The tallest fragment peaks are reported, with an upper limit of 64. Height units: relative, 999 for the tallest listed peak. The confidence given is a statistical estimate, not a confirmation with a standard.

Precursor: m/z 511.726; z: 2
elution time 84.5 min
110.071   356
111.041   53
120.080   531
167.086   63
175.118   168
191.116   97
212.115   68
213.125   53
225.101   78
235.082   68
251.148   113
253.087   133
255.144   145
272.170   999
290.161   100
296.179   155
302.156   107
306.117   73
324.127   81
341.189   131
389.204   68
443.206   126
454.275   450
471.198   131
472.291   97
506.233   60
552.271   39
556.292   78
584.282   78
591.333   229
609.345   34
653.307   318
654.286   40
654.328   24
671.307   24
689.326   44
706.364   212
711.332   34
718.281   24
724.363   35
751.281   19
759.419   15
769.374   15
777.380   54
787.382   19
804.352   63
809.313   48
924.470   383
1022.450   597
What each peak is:
mz,ion
175.118,y1
272.170,y2
689.326,y5
804.352,y6
471.198,b4
584.282,b5
751.281,b6
255.144,y2-NH3
341.189,y3-H3PO4
454.275,y4-H3PO4
591.333,y5-H3PO4
671.307,y5-H2O
706.364,y6-H3PO4
389.204,y7-H3PO4++
653.307,b6-H3PO4
191.116,a2
443.206,a4
1022.450,precursor
251.148,internal HI
324.127,internal ADH
110.071,immonium H
120.080,immonium F
Match: FADHIS[Phospho]PR
Certainty: secure, 99%
Chemical formula: C42H64N13O15P
Monoisotopic mass: 1021.4382 Da
Matched intensity: 72%
Backbone bonds with an ion: 6 of 7
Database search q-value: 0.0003
Observed mass: 1021.437 Da
Stretches of unproven order: F1-A2

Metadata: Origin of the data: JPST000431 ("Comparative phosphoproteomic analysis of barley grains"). Sample conditions: organism: Hordeum vulgare; material: seed embryo; extract: phosphopeptide enrichment (HAMMOC). The peptides come from proteins digested with trypsin. Instrument: TripleTOF 5600.